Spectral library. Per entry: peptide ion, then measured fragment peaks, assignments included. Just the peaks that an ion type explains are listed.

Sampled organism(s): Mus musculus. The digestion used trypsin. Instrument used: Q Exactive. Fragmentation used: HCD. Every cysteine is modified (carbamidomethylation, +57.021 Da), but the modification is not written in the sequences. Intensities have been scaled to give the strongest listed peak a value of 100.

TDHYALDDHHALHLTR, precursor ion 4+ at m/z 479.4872
136.076, 100 (imm(Y))
389.252, 65 (y3+)
175.119, 51 (y1+)
424.249, 42 (y7++)
526.310, 31 (y4+)
276.166, 28 (y2+)
710.431, 27 (y6+)
263.659, 27 (y4++)
328.854, 25 (y8+++)
588.241, 22 (b5+)
354.140, 20 (b3+)
492.779, 19 (y8++)
607.802, 19 (y10++)
664.348, 18 (y11++)
639.394, 17 (y5+)
847.485, 17 (y7+)
336.130, 13 (b3-H2O+)
Confidence: 99%